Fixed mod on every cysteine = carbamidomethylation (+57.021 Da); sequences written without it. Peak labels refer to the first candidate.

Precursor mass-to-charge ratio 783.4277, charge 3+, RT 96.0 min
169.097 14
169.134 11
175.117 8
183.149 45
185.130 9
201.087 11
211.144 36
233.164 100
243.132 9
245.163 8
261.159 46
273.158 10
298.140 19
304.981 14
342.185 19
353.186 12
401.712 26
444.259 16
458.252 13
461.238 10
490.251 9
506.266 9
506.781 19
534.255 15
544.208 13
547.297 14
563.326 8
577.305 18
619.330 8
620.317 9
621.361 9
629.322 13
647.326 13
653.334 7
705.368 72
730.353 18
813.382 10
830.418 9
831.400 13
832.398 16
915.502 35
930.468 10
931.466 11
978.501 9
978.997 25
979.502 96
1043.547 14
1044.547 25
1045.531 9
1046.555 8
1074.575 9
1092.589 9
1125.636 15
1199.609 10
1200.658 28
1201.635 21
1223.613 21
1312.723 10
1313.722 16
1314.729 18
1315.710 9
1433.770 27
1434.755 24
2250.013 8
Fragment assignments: internal-PIM at 342.185; b7++ at 353.186; b8++ at 401.712; b9++ at 458.252; internal-PVYT at 461.238; y7++ at 490.251; b5 at 506.266; b10++ at 506.781; internal-PHLAQ at 547.297; b11++ at 563.326; b6 at 577.305; y4 at 620.317; b7 at 705.368; b9 at 915.502; y7 at 979.502; y8-H2O at 1074.575; y8 at 1092.589; b11 at 1125.636; y9 at 1223.613; y11 at 1433.770
Likeliest peptide: SAPHLAQPLPIMLPVYTWWK, probability 0.99
Elemental formula: C115H170N26O25S
Mass error: +2.6 ppm
Explained intensity: 37%
Backbone bonds with an ion: 10 of 19
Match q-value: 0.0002
Order taken from the database: S1-L5, P14-Y16, T17-K20

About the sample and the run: The enzyme used for digestion was trypsin. Mass spectrometer: Q Exactive HF-X. Fragmentation method: HCD.